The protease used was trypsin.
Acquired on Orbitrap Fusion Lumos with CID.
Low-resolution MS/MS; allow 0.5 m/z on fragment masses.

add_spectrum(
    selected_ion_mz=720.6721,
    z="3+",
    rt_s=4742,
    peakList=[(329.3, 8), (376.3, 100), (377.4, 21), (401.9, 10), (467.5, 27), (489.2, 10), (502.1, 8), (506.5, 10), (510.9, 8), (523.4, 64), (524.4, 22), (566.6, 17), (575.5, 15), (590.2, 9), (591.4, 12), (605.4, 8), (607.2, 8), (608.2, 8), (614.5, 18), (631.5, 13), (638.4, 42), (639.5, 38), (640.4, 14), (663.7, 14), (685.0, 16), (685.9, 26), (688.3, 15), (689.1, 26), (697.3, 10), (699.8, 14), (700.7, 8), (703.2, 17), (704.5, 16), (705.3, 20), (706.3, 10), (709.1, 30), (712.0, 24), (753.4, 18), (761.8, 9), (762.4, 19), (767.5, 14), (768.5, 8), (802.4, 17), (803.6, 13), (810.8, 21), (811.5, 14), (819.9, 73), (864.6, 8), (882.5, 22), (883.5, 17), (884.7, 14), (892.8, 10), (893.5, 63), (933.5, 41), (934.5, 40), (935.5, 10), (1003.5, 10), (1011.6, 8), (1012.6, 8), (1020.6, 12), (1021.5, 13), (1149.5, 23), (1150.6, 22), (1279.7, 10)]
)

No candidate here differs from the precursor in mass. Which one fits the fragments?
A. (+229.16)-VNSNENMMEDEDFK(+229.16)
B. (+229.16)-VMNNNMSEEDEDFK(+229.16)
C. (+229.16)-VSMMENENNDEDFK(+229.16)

B = (+229.16)-VMNNNMSEEDEDFK(+229.16).

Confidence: near certain, 99%
Fragment ions: {"376.3": "y1", "523.4": "y2", "638.4": "y3", "767.5": "y4", "882.5": "y5", "1011.6": "y6", "614.5": "y8^2+", "329.3": "b1", "802.4": "b5", "933.5": "b6", "1020.6": "b7", "510.9": "b7^2+", "1149.5": "b8", "575.5": "b8^2+", "697.3": "b10^2+", "892.8": "b13^2+", "864.6": "y5-18", "688.3": "b4 or b10-18^2+", "377.4": "y1 M+1", "524.4": "y2 M+1", "768.5": "y4 M+1"}